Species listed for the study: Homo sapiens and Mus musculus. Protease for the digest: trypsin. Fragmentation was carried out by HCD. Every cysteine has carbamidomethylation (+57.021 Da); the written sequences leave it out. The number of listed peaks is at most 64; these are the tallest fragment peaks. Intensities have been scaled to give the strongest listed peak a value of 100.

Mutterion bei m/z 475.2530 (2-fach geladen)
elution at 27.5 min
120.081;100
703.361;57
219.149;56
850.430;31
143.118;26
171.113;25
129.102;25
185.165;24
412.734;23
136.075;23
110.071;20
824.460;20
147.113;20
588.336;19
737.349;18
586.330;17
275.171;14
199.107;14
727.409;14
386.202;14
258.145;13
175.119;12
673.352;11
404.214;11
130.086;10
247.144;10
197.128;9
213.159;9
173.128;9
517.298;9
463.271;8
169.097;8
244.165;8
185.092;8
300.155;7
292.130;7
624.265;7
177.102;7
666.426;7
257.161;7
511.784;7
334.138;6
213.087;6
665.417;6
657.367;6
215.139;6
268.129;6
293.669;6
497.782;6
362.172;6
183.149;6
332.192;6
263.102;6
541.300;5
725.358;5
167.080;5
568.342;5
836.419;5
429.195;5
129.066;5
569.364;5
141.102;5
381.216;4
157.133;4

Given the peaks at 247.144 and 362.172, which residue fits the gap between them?
Delta = 115.028; match: aspartate (D) (residue mass 115.027).

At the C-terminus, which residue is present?
Lysine, symbol K.

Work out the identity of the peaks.
147.113 [y1]; 275.171 [y2]; 404.214 [y3]; 517.298 [y4]; 588.336 [y5]; 703.361 [y6]; 850.430 [y7]; 247.144 [b2]; 362.172 [b3]; 129.102 [y1-18]; 130.086 [y1-17]; 257.161 [y2-18]; 258.145 [y2-17]; 386.202 [y3-18]; 219.149 [a2]; 263.102 [internal FD]; 300.155 [internal DAI]; 334.138 [internal FDA]; 429.195 [internal DAIE]; 120.081 [imm F]

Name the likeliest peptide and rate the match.
VFDAIEQK
Certainty: high

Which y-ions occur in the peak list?
y1, y2, y3, y4, y5, y6 and y7.

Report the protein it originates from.
Inverted formin-2 (Inf2, Q0GNC1, Mus musculus), residues 915 to 922.

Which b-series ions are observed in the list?
b2 and b3.